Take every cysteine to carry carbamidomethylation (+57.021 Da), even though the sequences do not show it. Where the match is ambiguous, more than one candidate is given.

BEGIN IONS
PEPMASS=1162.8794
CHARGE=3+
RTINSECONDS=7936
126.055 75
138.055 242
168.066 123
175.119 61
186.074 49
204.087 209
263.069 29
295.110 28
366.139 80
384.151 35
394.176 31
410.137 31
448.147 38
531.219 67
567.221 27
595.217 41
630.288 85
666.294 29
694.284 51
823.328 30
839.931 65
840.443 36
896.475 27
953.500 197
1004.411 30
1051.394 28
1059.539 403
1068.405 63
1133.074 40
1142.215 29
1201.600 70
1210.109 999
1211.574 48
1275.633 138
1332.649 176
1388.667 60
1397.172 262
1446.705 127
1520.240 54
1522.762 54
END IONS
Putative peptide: GGADM(ox)FVENMPGFPDNIRPSSSGGYWVAAATIR - 90%
Modified residues: oxidation on M5
Elemental formula: C153H228N42O48S2
Matched intensity: 79%
Bonds covered: 13 of 32
Source protein: Adipocyte plasma membrane-associated protein (Apmap, Q9D7N9)
Location: 291-323
Residues the ladder does not order: G1-M5, P11-G12, P14-D15, P19-I32
Fragment annotation: 1210.109: y23²⁺; 1059.539: y20²⁺; 1397.172: y26²⁺; 953.500: y18²⁺; 1332.649: y25²⁺; 1275.633: y24²⁺; 1446.705: y27²⁺; 630.288: b7-CH4SO; 1201.600: y23-NH3²⁺; 531.219: b6-CH4SO; 839.931: y16²⁺; 1068.405: b10; 175.119: y1; 1388.667: y26-NH3²⁺; 1520.240: y28²⁺; 1522.762: y15; 694.284: b7; 595.217: b6; 1133.074: y21²⁺; 448.147: b5; 384.151: b5-CH4SO; 394.176: int M(ox)FV; 410.137: int DM(ox)F; 1004.411: b10-CH4SO; 823.328: b8; 666.294: a7; 263.069: int DM(ox); 1051.394: b10-NH3; 295.110: int M(ox)F; 567.221: a6; 896.475: y17²⁺

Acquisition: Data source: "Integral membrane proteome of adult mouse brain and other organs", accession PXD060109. The sample was obtained from Mus musculus. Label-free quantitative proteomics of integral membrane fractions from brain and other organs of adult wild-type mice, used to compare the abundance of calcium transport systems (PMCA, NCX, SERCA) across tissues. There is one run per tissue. Recorded for this sample: genotype: wild type; material: kidney; extract: integral membrane fraction (carbonate-extracted); time: adult. Proteins were subjected to digestion with trypsin.